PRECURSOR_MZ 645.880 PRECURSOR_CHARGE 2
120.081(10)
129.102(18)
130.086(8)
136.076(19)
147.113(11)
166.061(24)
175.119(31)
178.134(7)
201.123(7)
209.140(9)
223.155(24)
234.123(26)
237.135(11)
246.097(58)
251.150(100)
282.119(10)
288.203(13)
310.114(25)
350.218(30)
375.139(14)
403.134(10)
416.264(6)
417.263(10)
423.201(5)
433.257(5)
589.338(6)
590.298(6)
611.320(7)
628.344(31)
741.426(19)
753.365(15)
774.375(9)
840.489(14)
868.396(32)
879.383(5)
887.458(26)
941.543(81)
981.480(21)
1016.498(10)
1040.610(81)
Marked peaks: 251.150: b2 | 941.543: y8 | 1040.610: y9 | 628.344: y5 | 175.119: y1 | 350.218: b3 | 223.155: a2 | 741.426: y6 | 840.489: y7 | 288.203: y2 | 237.135: internal-HV | 209.140: internal-HV-CO | 611.320: y5-NH3 | 201.123: internal-VT | 589.338: y10++ | 433.257: b4-H2O
Top candidate: LHVTVLPNELR (confidence 99%)
Elemental formula: C58H99N17O16
Explained intensity: 55%
Source protein: Sialoadhesin (Siglec1, Q62230)
Location: 1037-1047
Measured neutral mass: 1289.745 Da

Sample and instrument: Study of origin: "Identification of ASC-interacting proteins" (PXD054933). Origin (species): Mus musculus. Conditions of this sample: material: bone marrow-derived macrophages; genotype: wild type; treatment: LPS plus ATP; dose: LPS 500 ng/mL, ATP 5 mM; extract: anti-ASC immunoprecipitation. Digestion: trypsin. The instrument was Q Exactive HF, and the fragmentation method was HCD.